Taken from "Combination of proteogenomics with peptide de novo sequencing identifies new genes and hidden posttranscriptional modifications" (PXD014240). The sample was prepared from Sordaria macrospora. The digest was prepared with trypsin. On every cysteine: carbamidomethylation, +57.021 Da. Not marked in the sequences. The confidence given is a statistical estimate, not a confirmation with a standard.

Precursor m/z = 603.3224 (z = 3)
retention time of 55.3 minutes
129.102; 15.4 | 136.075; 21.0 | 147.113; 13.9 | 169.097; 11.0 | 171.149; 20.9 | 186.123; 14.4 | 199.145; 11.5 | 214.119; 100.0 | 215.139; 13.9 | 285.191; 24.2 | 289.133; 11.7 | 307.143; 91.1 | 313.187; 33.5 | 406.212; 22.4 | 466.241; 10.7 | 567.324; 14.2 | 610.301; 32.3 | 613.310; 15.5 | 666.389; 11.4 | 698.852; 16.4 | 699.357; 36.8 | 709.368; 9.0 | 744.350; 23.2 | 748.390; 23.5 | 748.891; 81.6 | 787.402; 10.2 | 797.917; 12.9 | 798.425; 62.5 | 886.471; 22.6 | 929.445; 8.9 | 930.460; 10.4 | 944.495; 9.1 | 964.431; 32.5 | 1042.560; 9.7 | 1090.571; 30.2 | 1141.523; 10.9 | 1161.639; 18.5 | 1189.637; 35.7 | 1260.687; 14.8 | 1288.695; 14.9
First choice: GGVVVVRPDGYVGFVCK, probability 0.99
PTMs: only the fixed ones
Molecular formula: C82H130N22O22S
Monoisotopic mass: 1806.9451 Da
Matched intensity: 50%
Backbone bonds with an ion: 10 of 16
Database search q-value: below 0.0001
From protein: Phenol 2-monooxygenase (SMACR_06784, A0A8S8ZNQ0)
Residues: 602-618
Assignments: b3 = 214.119; y2 = 307.143; b4 = 313.187; y5 = 610.301; a4 = 285.191; y13^2 = 748.390; y3 = 406.212; imm Y = 136.075; internal VV-28 = 171.149; y12^2 = 698.852; y1-18 = 129.102; a3 = 186.123; y1 = 147.113; y14^2 = 797.917; y2-18 = 289.133; internal VV = 199.145; y10 = 1141.523; y6 = 709.368; y8 = 929.445
Likely co-fragmented peptide: EIGYMFGAYR (2+), giving y4 = 466.241; y5 = 613.310; y6 = 744.350; y8 = 964.431